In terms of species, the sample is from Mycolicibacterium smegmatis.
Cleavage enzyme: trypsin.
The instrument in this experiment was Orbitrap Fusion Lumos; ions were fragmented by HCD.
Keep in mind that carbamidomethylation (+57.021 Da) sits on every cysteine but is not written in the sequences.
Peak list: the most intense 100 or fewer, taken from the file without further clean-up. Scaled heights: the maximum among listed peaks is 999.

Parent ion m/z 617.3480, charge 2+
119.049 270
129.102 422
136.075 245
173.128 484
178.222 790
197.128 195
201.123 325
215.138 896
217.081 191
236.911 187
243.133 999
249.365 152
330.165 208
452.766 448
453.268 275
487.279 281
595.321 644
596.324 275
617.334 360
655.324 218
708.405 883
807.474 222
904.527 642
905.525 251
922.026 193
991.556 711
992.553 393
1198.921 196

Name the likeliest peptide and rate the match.
IESPVIGPFFK, firm

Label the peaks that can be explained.
y1-18: 129.102
PV internal: 197.128
a2: 215.138
ES internal: 217.081
b2: 243.133
b3: 330.165
y8(2+): 452.766
y8(2+) iso1: 453.268
y9-18(2+): 487.279
y5: 595.321
y5 iso1: 596.324
y6: 708.405
y7: 807.474
y8: 904.527
y8 iso1: 905.525
y9: 991.556
y9 iso1: 992.553

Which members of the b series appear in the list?
b2 and b3.

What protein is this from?
PTS system, glucose-specific IIBC component (MSMEG_2116, A0QU86), residues 56 to 66 (shared; other genes: 1).

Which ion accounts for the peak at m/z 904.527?
The annotation at m/z 904.527 is y8, which stands for the last 8 residues (PVIGPFFK), charge 1+.